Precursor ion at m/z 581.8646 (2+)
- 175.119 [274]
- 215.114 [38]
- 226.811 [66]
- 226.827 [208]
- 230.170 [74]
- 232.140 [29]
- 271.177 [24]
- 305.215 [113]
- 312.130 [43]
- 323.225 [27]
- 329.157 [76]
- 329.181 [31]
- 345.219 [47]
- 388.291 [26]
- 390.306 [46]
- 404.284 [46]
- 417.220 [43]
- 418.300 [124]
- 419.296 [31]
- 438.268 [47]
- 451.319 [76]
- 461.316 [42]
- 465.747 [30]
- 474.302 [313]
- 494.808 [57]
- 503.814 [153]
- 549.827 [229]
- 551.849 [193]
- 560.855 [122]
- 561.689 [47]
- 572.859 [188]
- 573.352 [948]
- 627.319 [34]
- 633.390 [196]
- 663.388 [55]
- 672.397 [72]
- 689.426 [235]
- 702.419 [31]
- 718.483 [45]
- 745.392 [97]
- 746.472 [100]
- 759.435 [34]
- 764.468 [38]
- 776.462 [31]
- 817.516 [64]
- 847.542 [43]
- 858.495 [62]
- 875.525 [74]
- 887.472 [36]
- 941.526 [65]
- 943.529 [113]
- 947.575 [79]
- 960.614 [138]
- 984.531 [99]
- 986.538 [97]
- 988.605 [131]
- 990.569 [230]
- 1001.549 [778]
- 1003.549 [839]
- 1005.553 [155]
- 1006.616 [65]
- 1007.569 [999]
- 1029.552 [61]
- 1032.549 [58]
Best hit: (tmtpro)-RLDSVLR
Est. probability: 80%
Fragment ions:
* 175.119 = y1
* 271.177 = y2-NH3
* 305.215 = whole tag
* 438.268 = b5++
* 461.316 = b1
* 474.302 = y4
* 494.808 = b6++
* 572.859 = prec-H2O++
* 573.352 = prec-NH3++
* 672.397 = b3-NH3
* 689.426 = b3
* 702.419 = y6
* 759.435 = b4-NH3
* 776.462 = b4
* 858.495 = b5-NH3
* 875.525 = b5
* 960.614 = a6
* 988.605 = b6
Likely also present: (tmtpro)-ITNLANGR (2+, m/z 581.85): y2 232.140, y4 417.220, b3 633.390, y7 745.392, b4 746.472

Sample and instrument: Protease for the digest: trypsin. Instrument | Orbitrap Fusion Lumos.